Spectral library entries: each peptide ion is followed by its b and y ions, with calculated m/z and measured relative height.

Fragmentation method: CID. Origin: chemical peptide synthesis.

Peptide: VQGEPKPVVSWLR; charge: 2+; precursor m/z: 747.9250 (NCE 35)
228.134:5 [b2] 285.156:5 [b3]
288.203:1 [y2] 320.177:1 [b6 2+]
380.229:1 [y6 2+] 414.198:6 [b4]
418.237:1 [b8 2+] 428.756:1 [y7 2+]
474.282:1 [y3] 492.803:3 [y8 2+]
511.251:1 [b5] 511.287:1 [b10 2+]
541.329:11 [y9 2+] 561.314:9 [y4]
604.327:2 [b11 2+] 605.851:1 [y10 2+]
634.362:18 [y11 2+] 639.346:3 [b6]
660.383:6 [y5] 698.391:12 [y12 2+]
736.399:1 [b7] 759.451:2 [y6]
835.467:1 [b8] 856.504:65 [y7]
934.536:3 [b9] 984.599:3 [y8]
1021.568:2 [b10] 1081.652:100 [y9]
1207.647:2 [b11] 1210.694:2 [y10]
1267.716:19 [y11] 1320.731:3 [b12]

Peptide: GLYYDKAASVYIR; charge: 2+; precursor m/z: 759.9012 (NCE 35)
288.203:3 [y2] 334.176:16 [b3]
354.706:1 [y6 2+] 390.224:1 [y7 2+]
406.203:1 [b7 2+] 451.266:18 [y3]
454.272:9 [y8 2+] 497.239:4 [b4]
511.785:5 [y9 2+] 534.772:1 [b10 2+]
550.335:12 [y4] 593.317:34 [y10 2+]
612.266:13 [b5] 616.303:1 [b11 2+]
637.367:41 [y5] 672.845:1 [b12 2+]
674.848:63 [y11 2+] 708.404:66 [y6]
731.390:3 [y12 2+] 740.361:3 [b6]
779.441:100 [y7] 811.398:23 [b7]
882.436:19 [b8] 907.536:55 [y8]
969.468:5 [b9] 1022.563:51 [y9]
1068.536:6 [b10] 1185.626:22 [y10]
1231.599:2 [b11] 1344.683:7 [b12]
1348.690:6 [y11]

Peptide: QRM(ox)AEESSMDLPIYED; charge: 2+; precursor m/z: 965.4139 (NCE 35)
285.167:1 [b2] 426.151:23 [y3]
432.202:5 [b3] 468.198:2 [b8 2+]
503.239:18 [b4] 533.718:4 [b9 2+]
539.235:4 [y4] 591.232:6 [b10 2+]
632.282:6 [b5] 636.288:100 [y5]
647.774:6 [b11 2+] 696.300:7 [b12 2+]
749.372:11 [y6] 752.842:6 [b13 2+]
761.325:18 [b6] 834.374:27 [b14 2+]
848.357:12 [b7] 864.399:21 [y7]
898.895:33 [b15 2+] 901.385:66 [y15 2+]
935.389:16 [b8] 995.439:4 [y8]
1066.429:8 [b9] 1082.471:2 [y9]
1169.503:5 [y10] 1181.456:4 [b10]
1294.540:94 [b11] 1298.546:4 [y11]
1391.593:2 [b12] 1504.677:21 [b13]

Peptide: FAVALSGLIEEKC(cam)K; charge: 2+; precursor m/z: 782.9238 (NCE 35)
219.113:1 [b2] 307.143:14 [y2]
318.181:11 [b3] 389.218:10 [b4]
435.238:13 [y3] 460.250:1 [y7 2+]
488.760:1 [y8 2+] 502.302:8 [b5]
532.276:5 [y9 2+] 564.281:21 [y4]
588.818:16 [y10 2+] 589.334:16 [b6]
624.337:39 [y11 2+] 646.356:8 [b7]
673.871:58 [y12 2+] 693.324:34 [y5]
709.390:11 [y13 2+] 709.871:11 [b13 2+]
759.440:17 [b8] 806.408:30 [y6]
872.524:9 [b9] 919.492:17 [y7]
976.513:60 [y8] 1001.567:10 [b10]
1063.545:100 [y9] 1130.609:8 [b11]
1176.629:35 [y10] 1247.666:23 [y11]
1258.704:4 [b12] 1346.735:3 [y12]
1417.772:1 [y13] 1418.735:7 [b13]

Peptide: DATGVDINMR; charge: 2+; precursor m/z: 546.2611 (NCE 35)
175.119:2 [y1] 187.071:5 [b2]
288.119:14 [b3] 306.159:4 [y2]
345.140:5 [b4] 374.195:1 [y6 2+]
402.705:1 [y7 2+] 420.202:18 [y3]
444.209:55 [b5] 453.229:100 [y8 2+]
488.748:3 [y9 2+] 533.286:13 [y4]
559.236:5 [b6] 648.313:89 [y5]
672.320:12 [b7] 747.382:18 [y6]
786.363:3 [b8] 804.403:44 [y7]
905.451:11 [y8] 917.403:3 [b9]
976.488:1 [y9]

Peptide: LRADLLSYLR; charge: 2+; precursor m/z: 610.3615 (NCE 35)
175.119:5 [y1] 270.192:11 [b2]
285.174:1 [b5 2+] 288.203:3 [y2]
326.195:3 [y5 2+] 341.230:3 [b3]
385.232:2 [b7 2+] 440.250:1 [y7 2+]
451.266:6 [y3] 456.257:80 [b4]
466.764:1 [b8 2+] 523.306:1 [b9 2+]
538.298:20 [y4] 553.819:8 [y9 2+]
569.341:8 [b5] 651.382:21 [y5]
682.425:14 [b6] 764.466:100 [y6]
769.457:15 [b7] 879.493:16 [y7]
932.520:31 [b8] 950.531:55 [y8]
1045.604:27 [b9]

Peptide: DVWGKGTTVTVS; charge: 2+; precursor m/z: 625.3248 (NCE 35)
205.118:3 [y2] 215.103:3 [b2]
306.166:18 [y3] 322.164:1 [b6 2+]
401.182:9 [b3] 405.234:4 [y4]
423.211:1 [b8 2+] 425.237:1 [y9 2+]
458.203:3 [b4] 472.745:3 [b9 2+]
506.282:8 [y5] 518.277:58 [y10 2+]
523.269:27 [b10 2+] 567.811:1 [y11 2+]
572.803:100 [b11 2+] 586.298:29 [b5]
607.330:24 [y6] 643.320:1 [b6]
664.351:4 [y7] 744.367:12 [b7]
792.446:2 [y8] 845.415:9 [b8]
849.468:18 [y9] 944.484:72 [b9]
1035.547:6 [y10] 1045.531:23 [b10]
1134.615:1 [y11] 1144.600:1 [b11]

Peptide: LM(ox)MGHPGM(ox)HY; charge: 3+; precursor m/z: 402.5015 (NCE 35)
160.074:1 [y2 2+] 182.081:36 [y1]
233.591:1 [y3 2+] 261.127:12 [b2]
262.102:2 [y4 2+] 293.627:12 [b5 2+]
310.628:58 [y5 2+] 319.140:5 [y2]
342.154:8 [b6 2+] 370.665:14 [b7 2+]
379.158:13 [y6 2+] 392.167:8 [b3]
407.669:1 [y7 2+] 444.182:2 [b8 2+]
449.189:2 [b4] 473.189:100 [y8 2+]
512.712:40 [b9 2+] 546.707:60 [y9 2+]
586.248:22 [b5] 620.250:16 [y5]
887.357:1 [b8] 945.371:1 [y8]

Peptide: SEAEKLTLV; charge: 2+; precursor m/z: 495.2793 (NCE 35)
217.082:44 [b2] 231.170:15 [y2]
287.202:1 [y5 2+] 288.119:9 [b3]
332.218:5 [y3] 351.723:1 [y6 2+]
380.198:2 [b7 2+] 387.242:3 [y7 2+]
417.162:13 [b4] 436.740:62 [b8 2+]
445.302:7 [y4] 451.763:1 [y8 2+]
545.257:6 [b5] 573.397:12 [y5]
658.341:10 [b6] 702.440:17 [y6]
759.388:29 [b7] 773.477:100 [y7]
872.472:68 [b8] 902.519:1 [y8]